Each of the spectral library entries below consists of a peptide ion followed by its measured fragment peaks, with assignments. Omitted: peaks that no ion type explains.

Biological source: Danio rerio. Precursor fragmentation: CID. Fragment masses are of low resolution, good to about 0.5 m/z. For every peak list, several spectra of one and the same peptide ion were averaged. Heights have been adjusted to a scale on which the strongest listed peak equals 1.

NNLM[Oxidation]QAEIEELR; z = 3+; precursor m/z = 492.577
546.40:1.000 (y4)
817.40:0.691 (b7)
465.80:0.650 (b8²⁺)
659.40:0.614 (y5)
409.20:0.612 (b7²⁺)
330.20:0.549 (y5²⁺)
417.20:0.454 (y3)
486.60:0.375 (prec-H2O³⁺)
344.60:0.351 (b6²⁺)
547.40:0.303 (y4+i)
660.40:0.273 (y5+i)
818.40:0.273 (b7+i)
617.20:0.254 (b5)
530.20:0.228 (b9²⁺)
288.20:0.224 (y2)
688.40:0.160 (b6)
788.40:0.155 (y6)
651.80:0.153 (b11²⁺)
Chance of being right: 99%

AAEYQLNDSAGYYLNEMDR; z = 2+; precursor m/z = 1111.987
940.40:1.000 (y7)
941.40:0.566 (y7+i)
1160.40:0.524 (y9)
777.40:0.337 (y6)
1161.40:0.315 (y9+i)
664.20:0.294 (y5)
1103.00:0.242 (prec-H2O²⁺)
1318.60:0.237 (y11)
1283.60:0.221 (b12)
1319.60:0.186 (y11+i)
1446.60:0.161 (b13)
1547.60:0.157 (y13)
1231.60:0.157 (y10)
1063.40:0.151 (b10)
1266.40:0.151 (b12-NH3)
1284.40:0.143 (b12+i)
1660.80:0.131 (y14)
1661.80:0.129 (y14+i)
1267.40:0.129 (b12-NH3+i)
1232.60:0.124 (y10+i)
778.40:0.117 (y6+i)
Chance of being right: 99%